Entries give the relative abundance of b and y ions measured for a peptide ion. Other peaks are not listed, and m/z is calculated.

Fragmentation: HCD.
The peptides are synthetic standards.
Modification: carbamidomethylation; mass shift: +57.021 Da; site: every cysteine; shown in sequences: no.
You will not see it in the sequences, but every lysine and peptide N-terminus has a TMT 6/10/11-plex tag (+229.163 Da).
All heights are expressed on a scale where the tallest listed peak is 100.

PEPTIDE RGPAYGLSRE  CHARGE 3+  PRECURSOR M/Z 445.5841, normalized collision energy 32
148.06	11	y1
193.64	14	b1++
222.15	19	b2++
304.16	5	y2
306.19	10	b4++
362.68	6	y6++
386.27	3	b1
387.73	11	b5++
391.19	25	y3
416.24	27	b6++
443.29	3	b2
446.73	2	y8++
472.78	37	b7++
504.28	20	y4
516.30	32	b8++
561.30	100	y5
594.35	62	b9++
611.38	4	b4
724.36	44	y6
795.40	14	y7
831.47	4	b6
892.45	10	y8

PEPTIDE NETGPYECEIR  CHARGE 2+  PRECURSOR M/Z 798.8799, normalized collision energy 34
175.12	69	y1
288.20	100	y2
344.21	37	b1
417.25	7	y3
473.26	57	b2
574.30	22	b3
577.28	32	y4
631.32	35	b4
891.44	16	b6
966.43	12	y7
1020.48	30	b7
1023.46	14	y8
1124.50	20	y9
1253.55	8	y10

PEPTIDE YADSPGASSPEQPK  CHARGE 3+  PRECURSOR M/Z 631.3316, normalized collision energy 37
237.17	4	y2++
376.28	18	y1
414.24	10	y5++
464.27	9	b2
473.33	100	y2
579.30	46	b3
601.39	10	y3
666.33	30	b4
730.43	8	y4
820.40	5	b6
827.48	50	y5
891.44	6	b7
914.51	6	y6
978.47	5	b8
1001.55	4	y7
1065.51	6	b9
1129.61	3	y9

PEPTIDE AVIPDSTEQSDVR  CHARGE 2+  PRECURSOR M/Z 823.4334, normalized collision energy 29
175.12	9	y1
274.19	100	y2
301.21	22	b1
400.28	52	b2
476.25	1	y4
513.36	81	b3
567.26	2	y10++
604.30	8	y5
725.44	28	b5
812.47	3	b6
834.40	2	y7
913.52	2	b7
921.43	34	y8
1036.45	2	y9
1042.56	7	b8
1133.51	55	y10
1170.62	2	b9
1246.59	15	y11
1345.66	8	y12
1372.68	34	b11
1471.75	3	b12